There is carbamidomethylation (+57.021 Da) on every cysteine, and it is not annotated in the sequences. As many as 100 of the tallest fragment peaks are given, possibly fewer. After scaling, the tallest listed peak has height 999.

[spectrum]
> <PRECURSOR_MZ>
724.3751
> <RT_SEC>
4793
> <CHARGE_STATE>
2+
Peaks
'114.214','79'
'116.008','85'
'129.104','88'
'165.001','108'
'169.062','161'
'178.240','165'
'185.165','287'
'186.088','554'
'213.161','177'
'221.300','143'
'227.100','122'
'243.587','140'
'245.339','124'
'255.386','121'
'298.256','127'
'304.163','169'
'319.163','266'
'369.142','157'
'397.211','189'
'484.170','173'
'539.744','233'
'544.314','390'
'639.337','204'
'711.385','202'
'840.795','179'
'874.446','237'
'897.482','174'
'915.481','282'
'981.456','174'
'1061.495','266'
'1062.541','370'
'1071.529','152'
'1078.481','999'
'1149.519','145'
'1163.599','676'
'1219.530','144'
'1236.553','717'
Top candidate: GQVTFELEPKN(deam)GK, fair
Ion assignments: 129.104 -> y1-18; 169.062 -> b2-17; 186.088 -> b2; 319.163 -> y3; 544.314 -> y5; 915.481 -> y8; 1163.599 -> y10

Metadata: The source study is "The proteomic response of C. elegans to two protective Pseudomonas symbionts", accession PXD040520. The biological material was derived from Caenorhabditis elegans. Proteins were subjected to digestion with trypsin. Instrument: Orbitrap Fusion Lumos, HCD.